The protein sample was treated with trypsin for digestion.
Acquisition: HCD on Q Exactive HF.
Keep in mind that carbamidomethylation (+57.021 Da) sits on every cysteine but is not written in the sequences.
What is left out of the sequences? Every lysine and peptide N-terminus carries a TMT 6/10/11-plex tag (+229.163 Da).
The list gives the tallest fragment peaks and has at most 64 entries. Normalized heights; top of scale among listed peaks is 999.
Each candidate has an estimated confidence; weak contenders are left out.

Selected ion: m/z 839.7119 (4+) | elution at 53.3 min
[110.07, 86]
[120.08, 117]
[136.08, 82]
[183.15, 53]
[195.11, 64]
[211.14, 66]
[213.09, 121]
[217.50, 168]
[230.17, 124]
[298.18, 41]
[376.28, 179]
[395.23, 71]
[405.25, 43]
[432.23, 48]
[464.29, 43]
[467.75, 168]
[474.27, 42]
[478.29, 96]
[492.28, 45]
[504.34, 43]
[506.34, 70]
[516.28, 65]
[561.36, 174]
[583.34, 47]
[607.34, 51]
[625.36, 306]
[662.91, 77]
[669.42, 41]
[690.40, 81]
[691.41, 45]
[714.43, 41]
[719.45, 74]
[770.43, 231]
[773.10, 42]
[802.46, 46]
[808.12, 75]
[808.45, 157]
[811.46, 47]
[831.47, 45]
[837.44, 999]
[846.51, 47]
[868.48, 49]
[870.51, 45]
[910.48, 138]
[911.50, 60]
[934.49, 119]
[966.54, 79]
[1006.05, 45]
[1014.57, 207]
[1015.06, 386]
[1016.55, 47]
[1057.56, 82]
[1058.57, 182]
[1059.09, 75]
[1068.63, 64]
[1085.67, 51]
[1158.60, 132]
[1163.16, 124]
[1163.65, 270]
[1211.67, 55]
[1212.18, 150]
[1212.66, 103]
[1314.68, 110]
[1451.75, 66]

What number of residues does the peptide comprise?
Peptide length = 27 residues.

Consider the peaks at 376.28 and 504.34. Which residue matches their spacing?
The residue matching the gap of 128.06 is glutamine (Q), residue mass 128.06.

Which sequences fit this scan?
{"FTFPDPPPLSPPVLGLHGVTFGYEGQK": "99%"}

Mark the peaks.
110.07: H immonium | 120.08: F immonium | 136.08: Y immonium | 183.15: int. PL-CO | 195.11: int. PP | 211.14: int. PL | 213.09: int. PD | 230.17: tag ion | 298.18: int. PLS | 376.28: y1 | 395.23: int. PPLS | 405.25: int. PPPL | 464.29: int. PPVLG | 478.29: b2 | 492.28: int. PPPLS | 504.34: y2 | 561.36: y3 | 607.34: b3-H2O | 625.36: b3 | 690.40: y4 | 808.12: y21^3+ | 808.45: y21^3+ isotope | 837.44: b5 | 910.48: y6 | 934.49: b6 | 1006.05: y17-NH3^2+ | 1014.57: y17^2+ | 1015.06: y17^2+ isotope | 1057.56: y7 | 1158.60: y8 | 1211.67: y21^2+ | 1212.18: y21^2+ isotope | 1314.68: y10 | 1451.75: y11

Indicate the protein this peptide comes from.
ATP-binding cassette sub-family F member 1 (Abcf1, Q6MG08), residues 606 to 632 (shared; other genes: 1).

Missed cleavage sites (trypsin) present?
No site was missed.

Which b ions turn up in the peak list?
b2, b3, b5 and b6.

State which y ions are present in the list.
y1, y2, y3, y4, y6, y7, y8, y10, y11, y17 and y21.